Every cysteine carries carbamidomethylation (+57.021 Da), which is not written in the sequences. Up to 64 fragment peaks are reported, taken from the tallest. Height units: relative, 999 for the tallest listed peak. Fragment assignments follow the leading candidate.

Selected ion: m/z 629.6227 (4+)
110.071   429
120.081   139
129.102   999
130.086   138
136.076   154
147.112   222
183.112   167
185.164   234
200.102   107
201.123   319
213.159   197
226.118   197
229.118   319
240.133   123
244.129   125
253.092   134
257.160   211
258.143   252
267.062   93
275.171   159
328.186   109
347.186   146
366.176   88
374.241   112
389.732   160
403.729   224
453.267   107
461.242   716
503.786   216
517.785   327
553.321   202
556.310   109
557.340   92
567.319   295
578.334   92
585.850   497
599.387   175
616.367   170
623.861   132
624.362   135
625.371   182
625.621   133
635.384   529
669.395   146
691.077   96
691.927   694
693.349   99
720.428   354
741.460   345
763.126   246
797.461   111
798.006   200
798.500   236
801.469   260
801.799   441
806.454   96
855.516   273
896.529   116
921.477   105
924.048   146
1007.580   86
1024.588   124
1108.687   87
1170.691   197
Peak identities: 147.112 is y1 | 275.171 is y2 | 374.241 is y3 | 599.387 is y5 | 557.340 is y10++ | 1170.691 is y11 | 585.850 is y11++ | 635.384 is y12++ | 691.927 is y13++ | 741.460 is y14++ | 798.006 is y15++ | 855.516 is y16++ | 924.048 is y17++ | 616.367 is y17+++ | 720.428 is y20+++ | 763.126 is y21+++ | 801.469 is y22+++ | 229.118 is b2 | 556.310 is b5 | 669.395 is b6 | 806.454 is b7 | 403.729 is b7++ | 921.477 is b8 | 461.242 is b8++ | 517.785 is b9++ | 567.319 is b10++ | 623.861 is b11++ | 1007.580 is b19++ | 129.102 is y1-H2O | 130.086 is y1-NH3 | 257.160 is y2-H2O | 258.143 is y2-NH3 | 201.123 is a2 | 625.371 is parent-NH3++++ | 185.164 is internal-LV-CO | 200.102 is internal-AQ | 213.159 is internal-LV | 244.129 is internal-DK | 253.092 is internal-HD | 328.186 is internal-DLV | 366.176 is internal-IHD | 110.071 is H immonium | 624.362 is b11++ isotope | 625.621 is parent-NH3++++ isotope | 798.500 is y15++ isotope | 801.799 is y22+++ isotope
Putative IDs:
  LDKAQIHDLVLVGGSTRIPKVQK (very high)
Modified residues: none
Mass error: -1.2 ppm
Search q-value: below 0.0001
Protein match: Heat shock 70 kDa protein 1A (HSPA1A, P0DMV8)
Neutral mass: 2514.462 Da
Order not fixed by the main ion series: A4-Q5, G14-I18

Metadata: The sample was sourced from Homo sapiens. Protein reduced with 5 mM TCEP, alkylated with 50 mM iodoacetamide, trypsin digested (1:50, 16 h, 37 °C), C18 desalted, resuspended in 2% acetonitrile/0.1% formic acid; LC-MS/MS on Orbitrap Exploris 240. Recorded for this sample: treatment: untreated. Digestion was done with trypsin. Run on Orbitrap Exploris 240, fragmented with HCD.